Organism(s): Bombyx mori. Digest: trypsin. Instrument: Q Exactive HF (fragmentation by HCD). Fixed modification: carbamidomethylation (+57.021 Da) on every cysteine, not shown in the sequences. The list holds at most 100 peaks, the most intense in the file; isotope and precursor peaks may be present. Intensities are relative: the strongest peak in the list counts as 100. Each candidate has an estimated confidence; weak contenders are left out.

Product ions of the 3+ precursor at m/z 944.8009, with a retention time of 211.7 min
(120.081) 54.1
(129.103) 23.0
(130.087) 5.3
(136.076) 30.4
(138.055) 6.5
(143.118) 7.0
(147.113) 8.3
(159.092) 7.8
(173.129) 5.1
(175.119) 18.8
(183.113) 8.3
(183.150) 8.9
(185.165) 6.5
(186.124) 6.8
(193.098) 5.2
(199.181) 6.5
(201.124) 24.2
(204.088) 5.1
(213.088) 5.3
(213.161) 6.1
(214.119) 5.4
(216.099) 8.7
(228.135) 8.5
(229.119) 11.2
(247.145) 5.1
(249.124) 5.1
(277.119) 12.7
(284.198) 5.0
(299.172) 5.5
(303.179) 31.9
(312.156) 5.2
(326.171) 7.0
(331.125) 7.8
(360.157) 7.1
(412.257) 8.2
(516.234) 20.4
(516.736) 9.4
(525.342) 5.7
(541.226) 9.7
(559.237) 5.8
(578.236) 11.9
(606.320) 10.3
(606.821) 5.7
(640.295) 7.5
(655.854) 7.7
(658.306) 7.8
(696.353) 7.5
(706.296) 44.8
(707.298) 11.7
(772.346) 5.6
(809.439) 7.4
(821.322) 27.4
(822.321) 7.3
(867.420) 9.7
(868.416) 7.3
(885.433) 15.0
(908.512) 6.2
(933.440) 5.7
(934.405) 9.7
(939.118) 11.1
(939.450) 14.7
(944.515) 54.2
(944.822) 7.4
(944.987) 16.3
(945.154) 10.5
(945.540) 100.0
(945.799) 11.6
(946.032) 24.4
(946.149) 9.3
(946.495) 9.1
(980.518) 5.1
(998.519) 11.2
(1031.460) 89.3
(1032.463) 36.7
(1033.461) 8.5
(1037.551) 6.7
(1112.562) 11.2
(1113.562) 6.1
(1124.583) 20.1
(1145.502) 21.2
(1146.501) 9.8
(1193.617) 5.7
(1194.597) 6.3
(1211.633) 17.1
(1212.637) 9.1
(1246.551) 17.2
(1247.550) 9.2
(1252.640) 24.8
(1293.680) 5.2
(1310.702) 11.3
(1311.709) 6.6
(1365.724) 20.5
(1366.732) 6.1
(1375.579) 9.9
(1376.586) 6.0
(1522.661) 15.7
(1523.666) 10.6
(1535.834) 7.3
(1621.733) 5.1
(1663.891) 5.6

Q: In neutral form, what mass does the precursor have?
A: 2831.381 Da; that is (m/z − 1.00728) times 3.

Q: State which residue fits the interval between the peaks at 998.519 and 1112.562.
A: Observed difference: 114.043. Matching residue: asparagine (N). Residue mass: 114.043.

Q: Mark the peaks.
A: 175.119 y1 +R, 303.179 y2 +Q, 578.236 y4 +CD, 706.296 y6 +GA, 821.322 y7 +D, 934.405 y8 +L, 1031.460 y9 +P, 516.234 y9++, 1145.502 y10 +N, 1246.551 y11 +T, 1522.661 y13 +FE, 1621.733 y14 +V, 229.119 b2 +EV, 559.237 b5 +TND, 658.306 b6 +V, 772.346 b7 +N, 885.433 b8 +L, 998.519 b9 +L, 1112.562 b10 +N, 1211.633 b11 +V, 1310.702 b12 +V, 312.156 b3-H2O, 541.226 b5-H2O, 640.295 b6-H2O, 867.420 b8-H2O, 1193.617 b11-H2O, 1194.597 b11-NH3, 1293.680 b12-NH3, 201.124 a2, 939.118 precursor-NH3+++, 186.124 int. VN-CO, 214.119 int. VN, 216.099 int. TN, 228.135 int. NL, 247.145 int. VF, 249.124 int. FE-CO, 277.119 int. FE, 326.171 int. PLD, 331.125 int. TND, 120.081 imm F, 516.736 y9++ iso1, 707.298 y6 iso1, 822.321 y7 iso1, 868.416 b8-H2O iso1, 939.450 precursor-NH3+++ iso1, 1032.463 y9 iso1, 1033.461 y9 iso2, 1113.562 b10 iso1, 1146.501 y10 iso1, 1212.637 b11 iso1, 1247.550 y11 iso1, 1311.709 b12 iso1, 1523.666 y13 iso1

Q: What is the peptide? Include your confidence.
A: EVTNDVNLLNVVFETNPLDGACDQR [high]